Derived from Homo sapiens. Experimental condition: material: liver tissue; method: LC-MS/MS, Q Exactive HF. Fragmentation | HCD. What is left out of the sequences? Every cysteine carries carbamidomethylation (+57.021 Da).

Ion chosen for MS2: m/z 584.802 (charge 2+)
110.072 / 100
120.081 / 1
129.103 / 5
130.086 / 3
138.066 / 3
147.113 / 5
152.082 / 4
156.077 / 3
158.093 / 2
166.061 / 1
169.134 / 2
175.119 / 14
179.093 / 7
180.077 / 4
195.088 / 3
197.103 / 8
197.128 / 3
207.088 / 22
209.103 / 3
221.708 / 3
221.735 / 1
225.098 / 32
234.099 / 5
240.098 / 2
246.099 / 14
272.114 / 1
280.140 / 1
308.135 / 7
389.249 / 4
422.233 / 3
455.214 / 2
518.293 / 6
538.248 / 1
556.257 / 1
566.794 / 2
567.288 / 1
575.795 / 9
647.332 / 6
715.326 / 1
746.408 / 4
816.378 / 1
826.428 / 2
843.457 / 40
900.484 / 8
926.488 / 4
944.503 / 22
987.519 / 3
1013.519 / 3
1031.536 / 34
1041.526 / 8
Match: HSTPVEETLR (0.99)
Modifications: none | Protein match: Aldo-keto reductase family 7 member A3 (AKR7A3, O95154) | Residues: 117-126 | Protein's organism: Homo sapiens | Precursor neutral mass: 1167.589 Da | Order taken from the database: T8-L9
Peak labels:
110.07	imm. H
158.09	y1-17
169.13	int(PV-28)
175.12	y1
197.10	a2
197.13	int(PV)
207.09	b2-18
225.10	b2
308.14	b3-18
389.25	y3
422.23	y7(2+)
455.21	int(PVEE)
518.29	y4
556.26	int(PVEET)
575.80	precursor-18(2+)
647.33	y5
746.41	y6
826.43	y7-17
843.46	y7
926.49	y8-18
944.50	y8
1013.52	y9-18
1031.54	y9